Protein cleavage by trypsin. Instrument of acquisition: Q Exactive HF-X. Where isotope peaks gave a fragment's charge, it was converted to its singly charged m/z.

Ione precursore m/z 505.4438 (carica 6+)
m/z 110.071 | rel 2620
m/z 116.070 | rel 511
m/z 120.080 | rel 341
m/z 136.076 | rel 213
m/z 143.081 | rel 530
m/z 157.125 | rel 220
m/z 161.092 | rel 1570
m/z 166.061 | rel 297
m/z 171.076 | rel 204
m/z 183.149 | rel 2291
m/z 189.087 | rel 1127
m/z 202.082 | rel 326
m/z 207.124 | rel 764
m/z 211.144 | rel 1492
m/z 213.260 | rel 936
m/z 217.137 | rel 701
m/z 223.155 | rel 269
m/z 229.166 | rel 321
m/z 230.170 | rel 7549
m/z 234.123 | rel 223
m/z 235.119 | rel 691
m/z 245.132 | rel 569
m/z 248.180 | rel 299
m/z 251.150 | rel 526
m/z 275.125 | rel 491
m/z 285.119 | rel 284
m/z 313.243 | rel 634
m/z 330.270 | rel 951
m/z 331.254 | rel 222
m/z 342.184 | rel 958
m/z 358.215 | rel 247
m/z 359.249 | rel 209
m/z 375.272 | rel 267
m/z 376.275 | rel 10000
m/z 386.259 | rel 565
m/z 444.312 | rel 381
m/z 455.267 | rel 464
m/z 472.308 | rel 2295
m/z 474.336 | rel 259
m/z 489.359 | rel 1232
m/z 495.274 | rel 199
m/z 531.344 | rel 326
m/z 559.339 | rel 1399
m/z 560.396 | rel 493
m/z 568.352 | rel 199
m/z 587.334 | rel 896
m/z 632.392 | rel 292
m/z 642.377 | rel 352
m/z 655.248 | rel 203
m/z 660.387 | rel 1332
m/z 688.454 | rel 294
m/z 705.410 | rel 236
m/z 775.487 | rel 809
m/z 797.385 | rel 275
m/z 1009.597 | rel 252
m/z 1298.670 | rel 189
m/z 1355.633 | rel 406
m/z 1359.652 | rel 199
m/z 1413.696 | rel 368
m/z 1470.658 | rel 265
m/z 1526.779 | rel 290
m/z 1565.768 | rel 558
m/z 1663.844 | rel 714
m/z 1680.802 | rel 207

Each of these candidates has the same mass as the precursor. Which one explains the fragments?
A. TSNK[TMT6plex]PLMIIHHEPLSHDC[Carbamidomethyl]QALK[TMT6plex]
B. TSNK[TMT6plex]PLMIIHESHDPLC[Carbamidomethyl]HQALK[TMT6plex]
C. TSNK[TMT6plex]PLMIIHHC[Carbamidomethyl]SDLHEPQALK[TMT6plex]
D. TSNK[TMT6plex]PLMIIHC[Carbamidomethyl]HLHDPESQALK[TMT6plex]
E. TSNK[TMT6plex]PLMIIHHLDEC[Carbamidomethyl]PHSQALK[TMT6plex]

E.

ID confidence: 0.99
Marked peaks: {"y1+": 376.275, "cleaved tag": 230.170, "immonium H": 110.071, "internal-NK[TMT6plex]": 472.308, "internal-PL-CO": 183.149, "a2+": 161.092, "internal-PL": 211.144, "internal-SNK[TMT6plex]": 559.339, "b4+": 660.387, "y2+": 489.359, "b2+": 189.087, "internal-PLM": 342.184, "y5+": 775.487, "internal-PH-CO": 207.124, "y12+": 1663.844, "internal-LM-CO": 217.137, "internal-PH": 235.119, "internal-LM": 245.132, "internal-IH": 251.150, "y3+": 560.396, "internal-HH": 275.125, "internal-PLMI": 455.267, "internal-NK[TMT6plex]-CO": 444.312, "y10+": 1413.696, "b4-H2O+": 642.377, "internal-SN": 202.082, "y4+": 688.454, "a4+": 632.392, "y11+": 1526.779, "b3-H2O+": 285.119, "internal-IH-CO": 223.155, "y7+": 1009.597, "internal-LMI": 358.215, "internal-PLMIIH": 705.410, "y1-NH3+": 359.249, "b2-H2O+": 171.076, "internal-MIIH": 495.274, "internal-PLMII": 568.352, "y9+": 1298.670}